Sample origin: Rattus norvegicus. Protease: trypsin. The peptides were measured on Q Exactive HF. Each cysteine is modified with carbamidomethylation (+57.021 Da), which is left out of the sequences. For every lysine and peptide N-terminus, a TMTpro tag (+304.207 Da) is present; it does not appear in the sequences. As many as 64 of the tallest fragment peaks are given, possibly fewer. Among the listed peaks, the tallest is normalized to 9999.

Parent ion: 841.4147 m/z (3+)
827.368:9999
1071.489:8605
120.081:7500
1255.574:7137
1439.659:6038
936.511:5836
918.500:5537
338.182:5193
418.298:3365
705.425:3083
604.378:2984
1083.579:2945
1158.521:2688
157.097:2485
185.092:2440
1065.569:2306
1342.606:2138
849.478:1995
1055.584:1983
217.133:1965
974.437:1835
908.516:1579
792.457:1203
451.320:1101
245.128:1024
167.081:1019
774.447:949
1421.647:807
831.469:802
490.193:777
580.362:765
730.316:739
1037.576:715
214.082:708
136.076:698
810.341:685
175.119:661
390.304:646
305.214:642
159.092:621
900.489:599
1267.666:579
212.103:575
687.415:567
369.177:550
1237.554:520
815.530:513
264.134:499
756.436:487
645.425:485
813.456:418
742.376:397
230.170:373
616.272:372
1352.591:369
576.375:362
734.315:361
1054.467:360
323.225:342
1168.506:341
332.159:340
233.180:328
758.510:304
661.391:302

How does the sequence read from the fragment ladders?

At charge 3+, a precursor m/z of 841.4147 gives a neutral mass of 2521.222 Da.

Take water plus a proton (19.018) as the start and read the y series from the C-terminus:
y1 175.119: +156.101 = R
y2 338.182: +163.063 = Y
y4 616.272: +278.090 = possibly D + Y, or F + M, or M + M(+15.99) (order not shown)
y5 730.316: +114.044 = N
y6 827.368: +97.052 = P
y7 974.437: +147.069 = F
y8 1071.489: +97.052 = P
y9 1158.521: +87.032 = S
y10 1255.574: +97.053 = P
y11 1342.606: +87.032 = S
y12 1439.659: +97.053 = P
MH+ - last y ion: 1082.57 = an unassigned stretch

The b-ion series, read from the N-terminus, with a start of 1.007 (one proton):
b1 418.298: +417.291 = L/I with the terminal +304.21
b2 604.378: +186.080 = W
b3 705.425: +101.047 = T
b4 792.457: +87.032 = S
b5 849.478: +57.021 = G
b6 936.511: +87.033 = S
b7 1083.579: +147.068 = F
b9 1267.666: +184.087 = possibly P + S (order not shown)

So far the sequence reads LWTSGSFPSPSPFPN(278.090 Da)YR, with masses in place of the unread parts. L stands for leucine or isoleucine, which have the same mass.

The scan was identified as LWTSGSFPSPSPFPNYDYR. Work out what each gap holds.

278.090 Da is YD, whose residues add up to 278.090.
Peptide mass: 2521.224 Da (calculated).

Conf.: 99%
What each peak is: 175.119 y1 +R; 338.182 y2 +Y; 616.272 y4 +YD; 730.316 y5 +N; 827.368 y6 +P; 974.437 y7 +F; 1071.489 y8 +P; 1158.521 y9 +S; 1255.574 y10 +P; 1342.606 y11 +S; 1439.659 y12 +P; 418.298 b1 +L; 604.378 b2 +W; 705.425 b3 +T; 792.457 b4 +S; 849.478 b5 +G; 936.511 b6 +S; 1083.579 b7 +F; 1267.666 b9 +PS; 810.341 y6-17; 1054.467 y8-17; 1237.554 y10-18; 1421.647 y12-18; 687.415 b3-18; 774.447 b4-18; 831.469 b5-18; 918.500 b6-18; 1065.569 b7-18; 390.304 a1; 908.516 a6; 1055.584 a7; 157.097 PS-28 internal; 167.081 PS-18 internal; 185.092 PS internal; 212.103 PN internal; 217.133 FP-28 internal; 245.128 FP internal; 332.159 SFP internal; 369.177 PSPS internal; 490.193 PNYD internal; 734.315 PFPNYD internal; 120.081 immonium F; 136.076 immonium Y; 159.092 immonium W; 305.214 whole tag